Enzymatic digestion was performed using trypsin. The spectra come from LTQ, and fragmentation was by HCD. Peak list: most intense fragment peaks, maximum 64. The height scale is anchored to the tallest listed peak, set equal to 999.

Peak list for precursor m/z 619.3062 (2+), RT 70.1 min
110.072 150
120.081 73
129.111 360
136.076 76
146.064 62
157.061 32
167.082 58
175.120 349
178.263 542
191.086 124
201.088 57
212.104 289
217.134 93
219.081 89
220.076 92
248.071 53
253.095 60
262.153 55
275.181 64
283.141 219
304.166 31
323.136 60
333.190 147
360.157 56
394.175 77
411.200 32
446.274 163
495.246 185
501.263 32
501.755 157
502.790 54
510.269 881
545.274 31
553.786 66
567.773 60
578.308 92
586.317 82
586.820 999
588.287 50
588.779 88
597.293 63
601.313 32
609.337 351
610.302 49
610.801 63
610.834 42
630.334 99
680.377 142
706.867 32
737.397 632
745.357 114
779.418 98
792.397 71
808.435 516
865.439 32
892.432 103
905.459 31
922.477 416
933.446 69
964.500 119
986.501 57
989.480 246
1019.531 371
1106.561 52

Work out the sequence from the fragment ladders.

With m/z 619.3062 and charge 2+, the precursor has a neutral mass of 1236.598 Da.

The y ions, taken from the C-terminus, build up from water plus a proton (19.018):
y1 175.120: +156.102 = R
y2 262.153: +87.033 = S
y3 333.190: +71.037 = A
y4 446.274: +113.084 = L/I
y5 609.337: +163.063 = Y
y6 680.377: +71.040 = A
y7 737.397: +57.020 = G
y8 808.435: +71.038 = A
y9 922.477: +114.042 = N
y10 1019.531: +97.054 = P
y11 1106.561: +87.030 = S
Gap from the last y ion to MH+: 131.04 = M

Match: MSPNAGAYIASR, calculated mass 1236.592 Da. Telling L from I takes more than these masses.

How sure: secure
Annotated peaks:
mz,ion
510.269,y10²⁺
737.397,y7
808.435,y8
922.477,y9
1019.531,y10
609.337,y5
175.120,y1
212.104,internal PN
283.141,internal PNA
446.274,y4
501.755,y10-NH3²⁺
333.190,y3
680.377,y6
191.086,a2
219.081,b2
136.076,imm(Y)
553.786,y11²⁺
610.801,prec-H2O²⁺ isotope
262.153,y2
1106.561,y11
610.302,prec-H2O²⁺
411.200,internal PNAGA
501.263,y10-H2O²⁺
905.459,y9-NH3
545.274,y11-NH3²⁺